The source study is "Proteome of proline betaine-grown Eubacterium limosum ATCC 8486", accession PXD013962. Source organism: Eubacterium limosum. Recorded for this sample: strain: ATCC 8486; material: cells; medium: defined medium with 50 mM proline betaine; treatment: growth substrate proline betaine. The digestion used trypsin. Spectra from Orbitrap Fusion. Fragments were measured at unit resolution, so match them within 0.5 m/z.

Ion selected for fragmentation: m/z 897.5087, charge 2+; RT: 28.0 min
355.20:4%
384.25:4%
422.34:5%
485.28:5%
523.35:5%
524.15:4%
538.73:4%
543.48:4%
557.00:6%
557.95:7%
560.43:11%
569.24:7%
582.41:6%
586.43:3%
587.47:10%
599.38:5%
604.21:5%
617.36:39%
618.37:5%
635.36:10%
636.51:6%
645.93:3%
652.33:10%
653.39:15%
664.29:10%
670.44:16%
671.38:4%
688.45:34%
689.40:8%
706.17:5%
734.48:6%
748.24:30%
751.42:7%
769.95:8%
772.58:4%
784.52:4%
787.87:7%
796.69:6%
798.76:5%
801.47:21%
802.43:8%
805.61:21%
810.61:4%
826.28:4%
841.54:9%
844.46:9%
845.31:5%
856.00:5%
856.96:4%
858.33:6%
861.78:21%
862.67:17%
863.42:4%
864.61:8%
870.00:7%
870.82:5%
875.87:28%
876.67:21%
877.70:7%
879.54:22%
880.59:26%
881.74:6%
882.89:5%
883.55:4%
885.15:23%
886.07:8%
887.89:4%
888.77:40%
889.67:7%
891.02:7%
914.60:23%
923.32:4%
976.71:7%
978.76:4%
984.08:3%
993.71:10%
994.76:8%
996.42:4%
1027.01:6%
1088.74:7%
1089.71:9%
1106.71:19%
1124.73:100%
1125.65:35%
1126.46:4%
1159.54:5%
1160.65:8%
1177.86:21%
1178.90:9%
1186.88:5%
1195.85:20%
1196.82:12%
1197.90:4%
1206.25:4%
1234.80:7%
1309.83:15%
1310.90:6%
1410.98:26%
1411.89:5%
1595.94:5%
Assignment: IAAQTNAPILLAGPTGTGK (0.99)
PTMs: none | Molecular formula: C79H136N22O25 | Calculated monoisotopic mass: 1793.0047 Da | Precursor mass error: -1.0 ppm | Bond coverage: 11 of 18 | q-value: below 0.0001 | Neutral mass: 1793.003 Da | Order taken from the database: I1-A2, P8-I9, P14-K19
Peak annotations:
  560.43 y6
  617.36 y7 +G
  688.45 y8 +A
  801.47 y9 +L
  914.60 y10 +L
  1124.73 y12 +PI
  1195.85 y13 +A
  1309.83 y14 +N
  1410.98 y15 +T
  769.95 y16 2+ +Q
  805.61 y17 2+ +A
  384.25 b4
  485.28 b5 +T
  670.44 b7 +NA
  880.59 b9 +PI
  993.71 b10 +L
  1106.71 b11 +L
  1177.86 b12 +A
  1234.80 b13 +G
  784.52 y9-NH3
  582.41 b6-NH3
  652.33 b7-H2O
  653.39 b7-NH3
  976.71 b10-NH3
  1088.74 b11-H2O
  1089.71 b11-NH3
  1160.65 b12-NH3
  888.77 precursor-H2O 2+
  618.37 y7 iso1
  689.40 y8 iso1
  802.43 y9 iso1
  881.74 b9 iso1
  994.76 b10 iso1
  1125.65 y12 iso1
  1178.90 b12 iso1
  1196.82 y13 iso1
  1310.90 y14 iso1
  1411.89 y15 iso1